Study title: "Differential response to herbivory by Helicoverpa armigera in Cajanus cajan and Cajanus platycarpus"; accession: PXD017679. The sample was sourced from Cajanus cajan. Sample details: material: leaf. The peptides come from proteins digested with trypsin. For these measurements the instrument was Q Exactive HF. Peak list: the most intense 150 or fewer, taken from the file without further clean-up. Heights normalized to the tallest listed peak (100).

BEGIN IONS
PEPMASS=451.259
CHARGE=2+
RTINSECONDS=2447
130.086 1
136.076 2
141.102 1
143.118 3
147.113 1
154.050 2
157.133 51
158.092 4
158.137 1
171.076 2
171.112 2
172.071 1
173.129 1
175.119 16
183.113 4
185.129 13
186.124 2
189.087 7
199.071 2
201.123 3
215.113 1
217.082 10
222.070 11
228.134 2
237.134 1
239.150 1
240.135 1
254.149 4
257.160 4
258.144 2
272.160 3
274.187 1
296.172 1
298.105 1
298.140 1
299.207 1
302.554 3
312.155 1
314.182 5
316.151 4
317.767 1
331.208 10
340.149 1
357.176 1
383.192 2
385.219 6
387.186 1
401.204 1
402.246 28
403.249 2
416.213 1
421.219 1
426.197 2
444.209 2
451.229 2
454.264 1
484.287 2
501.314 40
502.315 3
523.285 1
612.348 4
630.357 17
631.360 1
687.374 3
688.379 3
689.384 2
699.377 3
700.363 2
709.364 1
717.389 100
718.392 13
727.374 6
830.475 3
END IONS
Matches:
1) ALSEVAGVR - high, 99%
PTMs: none; Elemental formula: C38H68N12O13; Share of listed intensity explained: 87%; Backbone bonds with an ion: 8 of 8; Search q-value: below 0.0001; Protein match: NADH dehydrogenase [ubiquinone] iron-sulfur protein 1, mitochondrial (KK1_020182, A0A151U9N8); Position in protein: 660-668
Fragment assignments:
- int VA-CO, 143.118
- a2, 157.133
- y1-NH3, 158.092
- a2 13C, 158.137
- int VA, 171.112
- int LS-CO, 173.129
- y1, 175.119
- int LS-H2O, 183.113
- b2, 185.129
- int SE-CO, 189.087
- int SE-H2O, 199.071
- int LS, 201.123
- int SE, 217.082
- int VAG, 228.134
- b3-H2O, 254.149
- y2-NH3, 257.160
- b3, 272.160
- y2, 274.187
- int SEV-H2O, 298.140
- y3-NH3, 314.182
- int SEV, 316.151
- y3, 331.208
- int EVAG, 357.176
- b4-H2O, 383.192
- y4-NH3, 385.219
- int SEVA, 387.186
- b4, 401.204
- y4, 402.246
- y4 13C, 403.249
- y5-NH3, 484.287
- y5, 501.314
- y5 13C, 502.315
- y6-H2O, 612.348
- y6, 630.357
- y6 13C, 631.360
- y7-H2O, 699.377
- y7-NH3, 700.363
- y7, 717.389
- y7 13C, 718.392
- y8, 830.475